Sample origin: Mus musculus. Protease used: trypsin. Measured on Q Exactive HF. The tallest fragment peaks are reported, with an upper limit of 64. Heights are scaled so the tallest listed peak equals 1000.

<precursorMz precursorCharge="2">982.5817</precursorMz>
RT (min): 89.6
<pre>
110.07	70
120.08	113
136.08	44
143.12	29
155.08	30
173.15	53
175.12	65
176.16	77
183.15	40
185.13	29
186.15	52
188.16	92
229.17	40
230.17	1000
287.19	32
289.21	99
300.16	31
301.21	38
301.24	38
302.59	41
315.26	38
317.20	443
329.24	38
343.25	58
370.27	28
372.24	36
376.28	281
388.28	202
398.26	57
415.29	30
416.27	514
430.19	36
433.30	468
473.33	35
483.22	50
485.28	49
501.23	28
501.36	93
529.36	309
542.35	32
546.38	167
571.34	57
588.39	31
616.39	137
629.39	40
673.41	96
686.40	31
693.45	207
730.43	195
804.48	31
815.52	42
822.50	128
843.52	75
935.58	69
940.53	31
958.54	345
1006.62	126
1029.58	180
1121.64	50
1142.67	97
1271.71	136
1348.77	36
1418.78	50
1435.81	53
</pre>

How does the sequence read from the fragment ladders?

With m/z 982.5817 and charge 2+, the precursor has a neutral mass of 1963.149 Da.

Beginning at water plus a proton (19.018), read the y ions from the C-terminus:
y1 376.28: +357.26 = K(+229.16)
y2 433.30: +57.02 = G
y3 546.38: +113.08 = L/I
y4 693.45: +147.07 = F
y5 822.50: +129.05 = E
y6 935.58: +113.08 = L/I
y7 1006.62: +71.04 = A
y8 1121.64: +115.02 = D
y ion 1348.77: +227.13 = perhaps A + R, or L/I + N, or Q + V (order unknown)
y ion 1435.81: +87.04 = S
Mass difference, last y ion to MH+: 528.35 = perhaps L/I + W, after taking off the terminal +229.16 (order unknown)

b series from the N-terminal end, starting value H+ (1.007):
b1 317.20: +316.19 = S with the terminal +229.16
b2 416.27: +99.07 = V
b3 529.36: +113.09 = L/I
b4 616.39: +87.03 = S
b5 673.41: +57.02 = G
b6 730.43: +57.02 = G
b7 843.52: +113.09 = L/I
b8 958.54: +115.02 = D
b9 1029.58: +71.04 = A
b10 1142.67: +113.09 = L/I
b11 1271.71: +129.04 = E
b12 1418.78: +147.07 = F
Whole peptide (MH+, less water) minus the last b ion: 527.37 = a gap that this step does not resolve

Record: peptide (tmt)-SVISGGLDALEFIGK(tmt), matched; mass 1963.140 Da, calculated. The masses do not tell L from I, so that choice is not read from the ladders.

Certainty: 99%
Assigned peaks: {"y1": 376.28, "y2": 433.30, "y3": 546.38, "y4": 693.45, "y5": 822.50, "y6": 935.58, "y7": 1006.62, "y8": 1121.64, "y11": 1348.77, "y12": 1435.81, "b1": 317.20, "b2": 416.27, "b3": 529.36, "b4": 616.39, "b5": 673.41, "b6": 730.43, "b7": 843.52, "b8": 958.54, "b9": 1029.58, "b10": 1142.67, "b11": 1271.71, "b12": 1418.78, "y2-H2O": 415.29, "y5-H2O": 804.48, "b2-H2O": 398.26, "b8-H2O": 940.53, "a1": 289.21, "a2": 388.28, "a3": 501.36, "a4": 588.39, "a7": 815.52, "int AL": 185.13, "int LDA": 300.16, "Imm-F": 120.08, "whole tag": 230.17}